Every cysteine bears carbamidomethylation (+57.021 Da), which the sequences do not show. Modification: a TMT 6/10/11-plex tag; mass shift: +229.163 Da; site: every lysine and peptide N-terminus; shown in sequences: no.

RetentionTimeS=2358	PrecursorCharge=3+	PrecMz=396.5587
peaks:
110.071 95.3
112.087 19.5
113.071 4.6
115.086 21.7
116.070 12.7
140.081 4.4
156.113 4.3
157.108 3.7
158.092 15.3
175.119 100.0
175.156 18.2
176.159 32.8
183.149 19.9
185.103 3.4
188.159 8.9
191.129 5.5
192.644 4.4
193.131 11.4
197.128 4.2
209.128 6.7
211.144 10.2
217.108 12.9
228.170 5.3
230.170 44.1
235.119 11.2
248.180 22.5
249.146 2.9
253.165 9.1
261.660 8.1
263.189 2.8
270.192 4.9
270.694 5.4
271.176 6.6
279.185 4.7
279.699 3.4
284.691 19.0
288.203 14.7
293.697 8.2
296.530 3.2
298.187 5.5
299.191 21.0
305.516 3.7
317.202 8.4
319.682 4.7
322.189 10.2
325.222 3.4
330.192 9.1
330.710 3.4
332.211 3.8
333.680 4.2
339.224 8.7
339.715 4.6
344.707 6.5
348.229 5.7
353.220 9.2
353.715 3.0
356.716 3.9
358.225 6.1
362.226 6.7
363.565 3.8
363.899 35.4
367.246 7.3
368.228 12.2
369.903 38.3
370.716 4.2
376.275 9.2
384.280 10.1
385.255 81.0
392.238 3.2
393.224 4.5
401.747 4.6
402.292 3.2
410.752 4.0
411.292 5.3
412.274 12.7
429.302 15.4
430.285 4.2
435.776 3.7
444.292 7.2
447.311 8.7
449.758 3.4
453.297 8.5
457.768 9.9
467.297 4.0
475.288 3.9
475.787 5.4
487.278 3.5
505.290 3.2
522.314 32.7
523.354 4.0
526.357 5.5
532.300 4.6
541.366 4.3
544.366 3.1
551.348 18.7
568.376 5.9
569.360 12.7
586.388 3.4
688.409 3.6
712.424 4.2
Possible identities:
1. S(+79.97)LRHPLR (confidence 99%)
Mods: phosphorylation on S1 | Theoretical neutral mass: 1186.6539 Da | Precursor error: +0.3 ppm | Backbone bonds with an ion: 5 of 6 | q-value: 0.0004 | Species: Homo sapiens | Observed mass: 1186.654 Da
Peaks accounted for: immonium H (110.071), immonium R-NH3 (112.087), y1-H2O (157.108), y1-NH3 (158.092), y1 (175.119), internal-PL-CO (183.149), y3++ (193.131), internal-PL (211.144), whole tag (230.170), internal-HP (235.119), y4++ (261.660), y2-H2O (270.192), y2-NH3 (271.176), b3-H3PO4++ (284.691), y2 (288.203), b3++ (333.680), y5++ (339.715), b4-H3PO4++ (353.220), precursor-H3PO4+++ (363.899), y3-H2O (367.246), y3-NH3 (368.228), y3 (385.255), b5-H3PO4++ (401.747), b2-H3PO4 (412.274), y4-NH3 (505.290), y4 (522.314), b3-H3PO4 (568.376)

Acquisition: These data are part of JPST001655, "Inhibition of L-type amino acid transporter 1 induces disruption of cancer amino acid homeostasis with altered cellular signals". Biological source: Homo sapiens. Recorded for this sample: material: biliary tract cancer cells; strain: KKU-213; time: 30 min; extract: Fe(III)-IMAC phosphopeptide enrichment. Digestion enzyme: trypsin. Acquired on Q Exactive.